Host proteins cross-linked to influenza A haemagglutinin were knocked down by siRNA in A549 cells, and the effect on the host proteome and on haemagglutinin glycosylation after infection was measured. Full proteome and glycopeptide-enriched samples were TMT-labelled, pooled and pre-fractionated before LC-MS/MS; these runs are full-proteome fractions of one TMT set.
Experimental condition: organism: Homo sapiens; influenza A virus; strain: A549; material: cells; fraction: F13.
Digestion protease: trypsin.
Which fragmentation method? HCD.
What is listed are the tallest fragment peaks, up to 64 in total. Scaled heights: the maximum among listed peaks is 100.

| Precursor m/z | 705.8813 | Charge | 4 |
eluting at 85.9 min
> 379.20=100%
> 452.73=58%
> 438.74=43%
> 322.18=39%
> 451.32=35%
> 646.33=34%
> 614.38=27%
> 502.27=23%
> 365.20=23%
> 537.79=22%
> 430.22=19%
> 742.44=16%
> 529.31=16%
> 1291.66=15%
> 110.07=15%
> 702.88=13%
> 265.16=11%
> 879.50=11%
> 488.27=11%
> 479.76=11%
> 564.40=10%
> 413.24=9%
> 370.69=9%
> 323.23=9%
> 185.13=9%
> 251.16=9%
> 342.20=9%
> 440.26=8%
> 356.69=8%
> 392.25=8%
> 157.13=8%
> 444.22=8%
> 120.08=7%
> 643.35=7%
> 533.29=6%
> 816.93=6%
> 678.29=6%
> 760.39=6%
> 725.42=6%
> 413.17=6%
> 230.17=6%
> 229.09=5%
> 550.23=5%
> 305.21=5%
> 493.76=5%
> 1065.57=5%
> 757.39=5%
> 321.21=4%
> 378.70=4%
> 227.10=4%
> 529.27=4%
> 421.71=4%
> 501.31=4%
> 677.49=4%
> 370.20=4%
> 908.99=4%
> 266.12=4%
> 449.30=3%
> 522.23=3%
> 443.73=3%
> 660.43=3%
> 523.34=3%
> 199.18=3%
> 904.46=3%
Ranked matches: {"[TMTpro]-SHNNFVAILDLPEGEHQYK[TMTpro] at M+1": "90%"}
Mods: a TMTpro tag on the N-terminus and a TMTpro tag on K19
Formula: C115[13C]14H197N29[15N]4O37
Monoisotopic mass: 2818.4899 Da
Intensity explained: 77%
Bonds covered: 16 of 18
Fragment ions:
ion	m/z
y1	451.32
y2	614.38
y3	742.44
y4	879.50
y4++	440.26
y6	1065.57
y6++	533.29
y8	1291.66
y8++	646.33
y9++	702.88
y10++	760.39
y11++	816.93
y13++	908.99
b1	392.25
b2	529.31
b2++	265.16
b3	643.35
b3++	322.18
b4	757.39
b4++	379.20
b5	904.46
b5++	452.73
b6++	502.27
b7++	537.79
y3-NH3	725.42
b4-H2O++	370.20
b4-NH3++	370.69
b5-H2O++	443.73
b5-NH3++	444.22
b6-NH3++	493.76
b7-NH3++	529.27
a2	501.31
AI-CO internal	157.13
AI internal	185.13
PE internal	227.10
NN internal	229.09
HQ internal	266.12
ILD internal	342.20
PEGE internal	413.17
AILD internal	413.24
PEGEH internal	550.23
PEGEHQ internal	678.29
immonium H	110.07
immonium F	120.08
whole tag	305.21